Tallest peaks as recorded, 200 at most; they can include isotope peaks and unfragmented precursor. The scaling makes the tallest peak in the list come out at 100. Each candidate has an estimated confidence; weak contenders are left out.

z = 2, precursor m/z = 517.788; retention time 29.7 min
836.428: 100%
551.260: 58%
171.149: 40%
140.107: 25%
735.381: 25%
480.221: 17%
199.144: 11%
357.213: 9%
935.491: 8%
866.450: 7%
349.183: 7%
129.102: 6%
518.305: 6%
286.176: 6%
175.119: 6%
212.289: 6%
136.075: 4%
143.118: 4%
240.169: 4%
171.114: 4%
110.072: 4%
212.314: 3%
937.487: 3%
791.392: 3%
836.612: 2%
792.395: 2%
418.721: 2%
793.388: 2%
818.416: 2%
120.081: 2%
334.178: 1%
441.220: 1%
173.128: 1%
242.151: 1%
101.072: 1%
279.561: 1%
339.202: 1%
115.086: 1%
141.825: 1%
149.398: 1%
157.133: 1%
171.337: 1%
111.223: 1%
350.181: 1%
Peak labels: 175.119 (y(1)) | 349.183 (y(3)) | 480.221 (y(4)) | 551.260 (y(5)) | 735.381 (y(6)) | 836.428 (y(7)) | 418.721 (y(7)^2) | 935.491 (y(8)) | 199.144 (b(2)) | 818.416 (y(7)-H2O) | 171.149 (a(2)) | 286.176 (int TK[Propionyl]) | 339.202 (int TK[Propionyl]A-H2O) | 357.213 (int TK[Propionyl]A)
Peptide call: VVTK[Propionyl]AMSSR [fairly high]
Elemental formula: C43H79N13O14S; Monoisotopic mass: 1033.5590 Da; Share of listed intensity explained: 74%; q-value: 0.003; Measured neutral mass: 1033.561 Da; Order not shown by the fragments: none

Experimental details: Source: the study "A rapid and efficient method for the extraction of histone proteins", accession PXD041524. Species of origin: Saccharomyces cerevisiae. The protein sample was treated with trypsin for digestion. Instrument | Q Exactive HF.